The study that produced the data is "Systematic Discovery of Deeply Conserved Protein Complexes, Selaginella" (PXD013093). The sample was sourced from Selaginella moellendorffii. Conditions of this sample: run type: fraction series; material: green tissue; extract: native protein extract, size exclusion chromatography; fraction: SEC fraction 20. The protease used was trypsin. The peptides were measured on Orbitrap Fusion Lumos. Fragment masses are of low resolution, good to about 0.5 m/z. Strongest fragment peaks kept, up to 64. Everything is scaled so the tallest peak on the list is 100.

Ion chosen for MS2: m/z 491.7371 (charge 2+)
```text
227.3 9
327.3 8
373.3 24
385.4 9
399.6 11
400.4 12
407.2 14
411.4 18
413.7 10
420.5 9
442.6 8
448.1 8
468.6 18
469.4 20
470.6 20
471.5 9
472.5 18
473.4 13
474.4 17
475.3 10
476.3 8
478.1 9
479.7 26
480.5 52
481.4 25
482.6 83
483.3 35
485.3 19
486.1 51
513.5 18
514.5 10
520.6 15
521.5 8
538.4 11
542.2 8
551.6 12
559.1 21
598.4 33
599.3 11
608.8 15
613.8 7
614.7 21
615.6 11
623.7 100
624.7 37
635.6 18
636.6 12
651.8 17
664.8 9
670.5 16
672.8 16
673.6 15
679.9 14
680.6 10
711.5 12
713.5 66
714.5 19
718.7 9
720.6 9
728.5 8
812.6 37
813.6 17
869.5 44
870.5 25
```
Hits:
1) IGVDEYMR, 0.99
Formula: C42H67N11O14S
Error: +0.7 ppm
Share of listed intensity explained: 28%
Backbone bonds with an ion: 5 of 7
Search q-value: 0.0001
Measured neutral mass: 981.460 Da
Order not fixed by the main ion series: Y6-R8
Identified fragments: p-H2O(2+) = 482.6, y5 = 713.5, y7 = 869.5, y6 = 812.6, y4 = 598.4, y7+i = 870.5, y3 = 469.4, y5+i = 714.5, y6+i = 813.6, y4+i = 599.3, b4 = 385.4